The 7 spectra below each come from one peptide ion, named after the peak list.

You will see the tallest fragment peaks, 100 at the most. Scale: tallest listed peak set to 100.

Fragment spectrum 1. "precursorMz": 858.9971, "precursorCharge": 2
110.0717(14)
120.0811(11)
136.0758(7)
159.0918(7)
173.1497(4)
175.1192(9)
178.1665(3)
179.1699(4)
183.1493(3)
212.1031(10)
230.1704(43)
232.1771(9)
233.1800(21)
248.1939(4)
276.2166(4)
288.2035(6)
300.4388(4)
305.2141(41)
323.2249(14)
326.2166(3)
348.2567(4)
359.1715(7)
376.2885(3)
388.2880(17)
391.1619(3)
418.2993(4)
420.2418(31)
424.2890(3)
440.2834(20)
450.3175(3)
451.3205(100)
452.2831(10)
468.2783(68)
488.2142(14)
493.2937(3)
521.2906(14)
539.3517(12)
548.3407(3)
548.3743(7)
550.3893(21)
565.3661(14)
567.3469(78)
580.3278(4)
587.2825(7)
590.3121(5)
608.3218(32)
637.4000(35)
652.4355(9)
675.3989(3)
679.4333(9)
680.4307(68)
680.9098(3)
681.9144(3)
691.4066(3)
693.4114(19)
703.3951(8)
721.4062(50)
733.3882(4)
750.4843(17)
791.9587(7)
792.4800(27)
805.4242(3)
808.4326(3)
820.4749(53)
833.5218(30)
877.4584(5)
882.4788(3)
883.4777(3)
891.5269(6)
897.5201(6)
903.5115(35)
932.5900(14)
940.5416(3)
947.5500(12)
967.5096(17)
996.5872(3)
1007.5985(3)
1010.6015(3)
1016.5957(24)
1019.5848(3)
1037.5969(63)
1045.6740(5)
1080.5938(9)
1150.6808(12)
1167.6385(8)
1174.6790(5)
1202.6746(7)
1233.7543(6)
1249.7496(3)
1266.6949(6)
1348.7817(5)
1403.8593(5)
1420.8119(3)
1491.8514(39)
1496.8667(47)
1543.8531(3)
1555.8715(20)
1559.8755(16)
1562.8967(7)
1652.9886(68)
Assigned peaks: {"451.32": "y1 +K(+304.21)", "637.40": "y2 +W", "750.48": "y3 +L", "897.52": "y4 +M(+15.99)", "996.59": "y5 +V", "420.24": "b1 +(+304.21)-D", "521.29": "b2 +T", "608.32": "b3 +S", "721.41": "b4 +L", "820.47": "b5 +V", "967.51": "b6 +M(+15.99)", "1080.59": "b7 +L", "833.52": "y4-CH4SO", "932.59": "y5-CH4SO", "1045.67": "y6-CH4SO", "1233.75": "y8-CH4SO", "590.31": "b3-H2O", "703.40": "b4-H2O", "903.51": "b6-CH4SO", "1016.60": "b7-CH4SO", "1202.67": "b8-CH4SO", "493.29": "a2", "580.33": "a3", "693.41": "a4", "792.48": "a5", "159.09": "immonium W", "305.21": "tag ion"}
Best hit: (+304.21)-DTSLVM(+15.99)LWK(+304.21), secure
Theoretical neutral mass: 1715.9777 Da; Bonds covered: 8 of 8; Measured neutral mass: 1715.980 Da; Order not shown by the fragments: none

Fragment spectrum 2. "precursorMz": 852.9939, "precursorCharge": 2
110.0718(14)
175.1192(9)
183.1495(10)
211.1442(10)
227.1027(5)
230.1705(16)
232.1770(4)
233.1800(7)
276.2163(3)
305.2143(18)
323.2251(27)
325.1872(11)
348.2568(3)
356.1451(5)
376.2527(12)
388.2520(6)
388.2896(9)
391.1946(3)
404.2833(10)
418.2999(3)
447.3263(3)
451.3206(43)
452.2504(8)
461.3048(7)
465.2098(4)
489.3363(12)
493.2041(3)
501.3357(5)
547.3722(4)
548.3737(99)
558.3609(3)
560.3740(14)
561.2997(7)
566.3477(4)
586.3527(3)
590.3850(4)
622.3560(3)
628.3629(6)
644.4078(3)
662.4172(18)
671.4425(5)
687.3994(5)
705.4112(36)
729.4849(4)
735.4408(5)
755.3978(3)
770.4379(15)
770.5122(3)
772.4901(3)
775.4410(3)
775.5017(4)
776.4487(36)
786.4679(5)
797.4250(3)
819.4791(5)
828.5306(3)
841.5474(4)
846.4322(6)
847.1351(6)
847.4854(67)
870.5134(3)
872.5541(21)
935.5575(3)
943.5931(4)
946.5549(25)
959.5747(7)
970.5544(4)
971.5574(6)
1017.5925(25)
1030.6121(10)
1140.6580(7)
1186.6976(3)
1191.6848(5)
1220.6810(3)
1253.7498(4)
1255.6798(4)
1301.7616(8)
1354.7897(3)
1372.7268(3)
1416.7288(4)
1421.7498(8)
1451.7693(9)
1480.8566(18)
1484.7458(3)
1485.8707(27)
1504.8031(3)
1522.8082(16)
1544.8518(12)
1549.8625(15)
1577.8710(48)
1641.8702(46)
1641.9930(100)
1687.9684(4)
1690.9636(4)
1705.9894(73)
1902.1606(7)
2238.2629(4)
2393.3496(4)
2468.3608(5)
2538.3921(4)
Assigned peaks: {"451.32": "y1 +K(+304.21)", "566.35": "y2 +D", "770.44": "y4 +GF", "970.55": "y6 +TV", "1140.66": "y8 +GL", "1253.75": "y9 +I", "452.25": "b1 +(+304.21)-M(+15.99)", "622.36": "b3 +IG", "735.44": "b4 +L", "935.56": "b6 +TV", "501.34": "b2-CH4SO", "558.36": "b3-CH4SO", "671.44": "b4-CH4SO", "772.49": "b5-CH4SO", "305.21": "tag ion"}
Best hit: (+304.21)-M(+15.99)IGLTVGFDK(+304.21), probable
Theoretical neutral mass: 1703.9777 Da; Bonds covered: 7 of 9; Measured neutral mass: 1703.973 Da; Order not shown by the fragments: T5-V6, G7-F8

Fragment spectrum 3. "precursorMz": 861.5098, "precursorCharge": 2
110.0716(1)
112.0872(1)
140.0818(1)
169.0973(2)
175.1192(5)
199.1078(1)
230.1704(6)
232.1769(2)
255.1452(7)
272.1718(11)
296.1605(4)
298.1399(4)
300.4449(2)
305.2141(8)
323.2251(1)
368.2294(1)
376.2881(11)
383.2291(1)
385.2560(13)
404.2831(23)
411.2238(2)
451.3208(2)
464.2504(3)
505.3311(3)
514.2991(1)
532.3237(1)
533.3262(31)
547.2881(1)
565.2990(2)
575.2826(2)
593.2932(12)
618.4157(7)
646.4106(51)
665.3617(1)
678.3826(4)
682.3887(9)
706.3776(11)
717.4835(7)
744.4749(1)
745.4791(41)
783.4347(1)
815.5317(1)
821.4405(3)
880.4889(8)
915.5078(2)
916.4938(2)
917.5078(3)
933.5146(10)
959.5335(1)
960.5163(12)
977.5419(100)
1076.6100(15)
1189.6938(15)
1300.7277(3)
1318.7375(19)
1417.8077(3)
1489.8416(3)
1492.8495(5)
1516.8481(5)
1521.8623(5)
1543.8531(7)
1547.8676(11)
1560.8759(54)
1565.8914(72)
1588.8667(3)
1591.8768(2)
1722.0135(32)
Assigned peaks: {"175.12": "y1 +R", "272.17": "y2 +P", "385.26": "y3 +I", "514.30": "y4 +E", "682.39": "y6 +PA", "783.43": "y7 +T", "880.49": "y8 +P", "977.54": "y9 +P", "1076.61": "y10 +V", "1189.69": "y11 +L", "1318.74": "y12 +E", "404.28": "b1 +(+304.21)-V", "533.33": "b2 +E", "646.41": "b3 +L", "745.48": "b4 +V", "255.15": "y2-NH3", "368.23": "y3-NH3", "665.36": "y6-NH3", "959.53": "y9-H2O", "960.52": "y9-NH3", "1300.73": "y12-H2O", "376.29": "a1", "505.33": "a2", "618.42": "a3", "717.48": "a4", "1722.01": "precursor", "169.10": "internal PA", "199.11": "internal PT", "296.16": "internal PPT", "298.14": "internal PAE", "411.22": "internal PAEI", "464.25": "internal PPTPA", "593.29": "internal PPTPAE", "112.09": "immonium R-NH3", "305.21": "tag ion"}
Best hit: (+304.21)-VELVPPTPAEIPR, secure
Theoretical neutral mass: 1721.0048 Da; Bonds covered: 11 of 12; Measured neutral mass: 1721.005 Da; Order not shown by the fragments: P8-A9

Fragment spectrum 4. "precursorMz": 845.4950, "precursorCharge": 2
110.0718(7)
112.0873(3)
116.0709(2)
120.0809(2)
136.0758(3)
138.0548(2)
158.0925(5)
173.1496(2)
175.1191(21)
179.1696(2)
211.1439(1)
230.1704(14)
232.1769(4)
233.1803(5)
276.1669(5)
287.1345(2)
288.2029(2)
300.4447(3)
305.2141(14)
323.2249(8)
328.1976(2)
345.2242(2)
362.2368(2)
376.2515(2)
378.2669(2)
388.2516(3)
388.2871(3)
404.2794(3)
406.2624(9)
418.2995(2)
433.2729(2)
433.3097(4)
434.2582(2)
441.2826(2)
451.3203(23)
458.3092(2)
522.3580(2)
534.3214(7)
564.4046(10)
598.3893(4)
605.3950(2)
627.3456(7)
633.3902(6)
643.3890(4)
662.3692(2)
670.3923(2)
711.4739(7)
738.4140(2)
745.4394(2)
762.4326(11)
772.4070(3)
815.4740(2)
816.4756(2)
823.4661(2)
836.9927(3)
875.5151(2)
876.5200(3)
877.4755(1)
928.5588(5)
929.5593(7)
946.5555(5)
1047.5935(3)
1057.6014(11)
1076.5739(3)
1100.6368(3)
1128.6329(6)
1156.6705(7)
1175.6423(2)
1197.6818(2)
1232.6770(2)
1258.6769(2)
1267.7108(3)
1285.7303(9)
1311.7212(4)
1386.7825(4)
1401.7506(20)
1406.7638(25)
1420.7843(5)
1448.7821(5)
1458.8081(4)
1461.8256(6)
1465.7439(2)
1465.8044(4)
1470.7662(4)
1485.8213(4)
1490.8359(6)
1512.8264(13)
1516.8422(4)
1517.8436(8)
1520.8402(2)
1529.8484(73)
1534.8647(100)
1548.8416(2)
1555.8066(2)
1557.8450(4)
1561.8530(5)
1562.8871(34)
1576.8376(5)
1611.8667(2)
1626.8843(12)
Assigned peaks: {"175.12": "y1 +R", "288.20": "y2 +L", "345.22": "y3 +G", "458.31": "y4 +L", "643.39": "y6 +GQ", "815.47": "y8 +AT", "928.56": "y9 +L", "1057.60": "y10 +E", "1156.67": "y11 +V", "406.26": "b1 +(+304.21)-T", "534.32": "b2 +Q", "633.39": "b3 +V", "762.43": "b4 +E", "875.52": "b5 +L", "946.56": "b6 +A", "1047.59": "b7 +T", "1232.68": "b9 +GQ", "158.09": "y1-NH3", "328.20": "y3-NH3", "441.28": "y4-NH3", "1267.71": "y12-NH3", "378.27": "a1", "605.40": "a3", "112.09": "immonium R-NH3", "305.21": "tag ion", "816.48": "y8+i"}
Best hit: (+304.21)-TQVELATGQLGLR, secure
Theoretical neutral mass: 1688.9746 Da; Bonds covered: 11 of 12; Measured neutral mass: 1688.975 Da; Order not shown by the fragments: G8-Q9

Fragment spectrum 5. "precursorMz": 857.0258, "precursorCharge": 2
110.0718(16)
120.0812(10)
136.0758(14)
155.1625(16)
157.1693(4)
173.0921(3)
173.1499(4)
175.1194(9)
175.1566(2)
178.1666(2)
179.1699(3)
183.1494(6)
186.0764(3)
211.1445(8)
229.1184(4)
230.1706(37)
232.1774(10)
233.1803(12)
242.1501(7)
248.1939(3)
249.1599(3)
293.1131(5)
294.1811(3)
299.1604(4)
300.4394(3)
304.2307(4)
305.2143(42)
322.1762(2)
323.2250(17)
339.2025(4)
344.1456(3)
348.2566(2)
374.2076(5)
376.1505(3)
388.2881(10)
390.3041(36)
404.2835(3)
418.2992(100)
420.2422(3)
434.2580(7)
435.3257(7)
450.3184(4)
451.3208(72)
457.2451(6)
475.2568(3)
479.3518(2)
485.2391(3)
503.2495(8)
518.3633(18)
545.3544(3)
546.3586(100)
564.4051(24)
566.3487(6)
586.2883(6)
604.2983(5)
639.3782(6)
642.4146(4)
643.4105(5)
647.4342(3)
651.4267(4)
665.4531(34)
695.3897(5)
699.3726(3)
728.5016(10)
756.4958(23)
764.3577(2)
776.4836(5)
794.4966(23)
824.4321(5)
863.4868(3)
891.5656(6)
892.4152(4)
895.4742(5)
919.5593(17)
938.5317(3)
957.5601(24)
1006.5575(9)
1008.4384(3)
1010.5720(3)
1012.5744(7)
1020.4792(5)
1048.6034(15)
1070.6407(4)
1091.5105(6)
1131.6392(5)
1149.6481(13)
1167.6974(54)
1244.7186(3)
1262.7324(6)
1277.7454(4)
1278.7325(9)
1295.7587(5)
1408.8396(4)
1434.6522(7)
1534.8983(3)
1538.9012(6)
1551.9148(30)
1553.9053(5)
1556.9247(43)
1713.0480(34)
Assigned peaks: {"451.32": "y1 +K(+304.21)", "564.41": "y2 +L", "665.45": "y3 +T", "794.50": "y4 +E", "957.56": "y5 +Y", "1070.64": "y6 +L", "1167.70": "y7 +P", "1295.76": "y8 +Q", "418.30": "b1 +(+304.21)-L", "546.36": "b2 +Q", "643.41": "b3 +P", "756.50": "b4 +L", "919.56": "b5 +Y", "1048.60": "b6 +E", "1149.65": "b7 +T", "1262.73": "b8 +L", "776.48": "y4-H2O", "1277.75": "y8-H2O", "1278.73": "y8-NH3", "639.38": "y8-H2O²⁺", "1131.64": "b7-H2O", "1244.72": "b8-H2O", "390.30": "a1", "518.36": "a2", "728.50": "a4", "891.57": "a5", "1713.05": "precursor", "183.15": "internal PL-CO", "211.14": "internal PL", "293.11": "internal YE", "339.20": "internal QPL", "374.21": "internal PLY", "503.25": "internal PLYE", "604.30": "internal PLYET", "136.08": "immonium Y", "305.21": "tag ion"}
Best hit: (+304.21)-LQPLYETLK(+304.21), secure
Theoretical neutral mass: 1712.0370 Da; Bonds covered: 8 of 8; Measured neutral mass: 1712.037 Da; Order not shown by the fragments: none

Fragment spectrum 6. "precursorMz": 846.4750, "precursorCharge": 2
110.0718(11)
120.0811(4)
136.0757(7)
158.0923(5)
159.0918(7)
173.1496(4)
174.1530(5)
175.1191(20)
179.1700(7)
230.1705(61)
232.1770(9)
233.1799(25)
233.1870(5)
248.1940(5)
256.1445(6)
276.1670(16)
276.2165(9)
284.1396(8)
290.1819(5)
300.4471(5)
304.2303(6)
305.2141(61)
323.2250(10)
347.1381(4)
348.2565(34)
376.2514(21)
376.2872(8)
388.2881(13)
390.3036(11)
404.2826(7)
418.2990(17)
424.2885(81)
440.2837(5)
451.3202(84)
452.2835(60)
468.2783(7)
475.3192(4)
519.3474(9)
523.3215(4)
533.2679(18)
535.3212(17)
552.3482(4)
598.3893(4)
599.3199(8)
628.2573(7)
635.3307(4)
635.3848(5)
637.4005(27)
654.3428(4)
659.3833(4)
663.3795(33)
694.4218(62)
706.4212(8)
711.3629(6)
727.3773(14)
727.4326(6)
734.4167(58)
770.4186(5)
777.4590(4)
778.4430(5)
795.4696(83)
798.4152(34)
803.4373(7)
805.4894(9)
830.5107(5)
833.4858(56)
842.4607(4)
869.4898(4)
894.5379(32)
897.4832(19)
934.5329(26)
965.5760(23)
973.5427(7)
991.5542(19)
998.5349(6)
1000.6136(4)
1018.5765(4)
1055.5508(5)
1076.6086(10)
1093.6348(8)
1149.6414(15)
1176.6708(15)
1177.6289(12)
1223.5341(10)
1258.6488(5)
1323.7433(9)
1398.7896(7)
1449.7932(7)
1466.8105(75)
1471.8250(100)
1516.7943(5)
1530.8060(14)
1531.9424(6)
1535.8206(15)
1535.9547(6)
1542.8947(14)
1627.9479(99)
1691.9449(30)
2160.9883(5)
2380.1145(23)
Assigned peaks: {"451.32": "y1 +K(+304.21)", "637.40": "y2 +W", "694.42": "y3 +G", "795.47": "y4 +T", "894.54": "y5 +V", "965.58": "y6 +A", "1093.63": "y7 +Q", "452.28": "b1 +(+304.21)-F", "599.32": "b2 +M(+15.99)", "727.38": "b3 +Q", "798.42": "b4 +A", "897.48": "b5 +V", "998.53": "b6 +T", "1055.55": "b7 +G", "777.46": "y4-H2O", "778.44": "y4-NH3", "1076.61": "y7-NH3", "1176.67": "y8-CH4SO", "535.32": "b2-CH4SO", "663.38": "b3-CH4SO", "734.42": "b4-CH4SO", "833.49": "b5-CH4SO", "934.53": "b6-CH4SO", "991.55": "b7-CH4SO", "1177.63": "b8-CH4SO", "424.29": "a1", "770.42": "a4", "869.49": "a5", "1691.94": "precursor", "347.14": "internal M(+15.99)QA", "120.08": "immonium F", "159.09": "immonium W", "305.21": "tag ion"}
Best hit: (+304.21)-FM(+15.99)QAVTGWK(+304.21), secure
Theoretical neutral mass: 1690.9362 Da; Bonds covered: 8 of 8; Measured neutral mass: 1690.935 Da; Order not shown by the fragments: none

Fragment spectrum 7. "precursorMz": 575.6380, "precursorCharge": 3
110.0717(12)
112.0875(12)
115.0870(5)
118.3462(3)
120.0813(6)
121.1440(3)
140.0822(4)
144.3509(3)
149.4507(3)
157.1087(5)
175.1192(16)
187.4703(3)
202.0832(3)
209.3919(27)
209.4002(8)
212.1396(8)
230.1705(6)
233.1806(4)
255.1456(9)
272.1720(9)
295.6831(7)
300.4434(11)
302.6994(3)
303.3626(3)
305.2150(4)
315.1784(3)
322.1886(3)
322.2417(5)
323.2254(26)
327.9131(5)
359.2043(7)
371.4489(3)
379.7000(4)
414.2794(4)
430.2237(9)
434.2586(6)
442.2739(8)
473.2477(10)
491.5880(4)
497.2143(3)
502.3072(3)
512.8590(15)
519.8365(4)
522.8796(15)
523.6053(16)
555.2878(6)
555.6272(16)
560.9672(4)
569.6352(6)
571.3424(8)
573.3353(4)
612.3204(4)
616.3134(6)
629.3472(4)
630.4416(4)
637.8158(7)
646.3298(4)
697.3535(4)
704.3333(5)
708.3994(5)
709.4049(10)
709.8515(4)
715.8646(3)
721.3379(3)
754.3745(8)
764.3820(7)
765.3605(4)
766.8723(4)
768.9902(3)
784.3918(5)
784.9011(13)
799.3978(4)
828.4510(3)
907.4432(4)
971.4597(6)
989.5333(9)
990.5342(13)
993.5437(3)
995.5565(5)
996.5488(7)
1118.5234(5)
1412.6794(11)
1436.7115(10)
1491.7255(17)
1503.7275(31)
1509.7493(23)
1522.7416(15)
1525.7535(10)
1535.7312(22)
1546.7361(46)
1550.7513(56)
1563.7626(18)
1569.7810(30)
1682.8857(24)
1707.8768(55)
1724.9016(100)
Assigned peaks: {"175.12": "y1 +R", "272.17": "y2 +P", "359.20": "y3 +S", "473.25": "y4 +N", "629.35": "y5 +R", "315.18": "y5²⁺", "379.70": "y6²⁺ +E", "430.22": "y7²⁺ +T", "646.33": "y10²⁺ +RFE", "434.26": "b1 +(+304.21)-E", "295.68": "b2²⁺ +R", "157.11": "y1-H2O", "255.15": "y2-NH3", "612.32": "y5-NH3", "971.46": "y8-NH3", "1118.52": "y9-NH3", "637.82": "y10-NH3²⁺", "573.34": "b2-NH3", "1436.71": "b9-NH3", "569.64": "precursor-H2O³⁺", "1724.90": "precursor", "112.09": "immonium R-NH3", "120.08": "immonium F", "305.22": "tag ion"}
Best hit: (+304.21)-ERFETERNSPR, probable
Theoretical neutral mass: 1723.8926 Da; Bonds covered: 9 of 10; Measured neutral mass: 1723.892 Da; Order not shown by the fragments: F3-E4

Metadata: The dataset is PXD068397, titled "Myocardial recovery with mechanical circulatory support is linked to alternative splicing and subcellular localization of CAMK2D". The sample derives from Homo sapiens. Heart tissue reduced/alkylated (TCEP, chloroacetamide), SP3 Lys-C/trypsin digestion, TiO2 then Fe-NTA phosphopeptide enrichment, TMTpro labelling, high-pH reversed-phase fractionation into 12 fractions, nanoLC C18 on Q Exactive HF-X, DDA top15 HCD. Proteins were cut into peptides with trypsin. Measured on Q Exactive HF-X. Processing: isotope clusters collapsed and converted to charge 1; other peaks left as measured.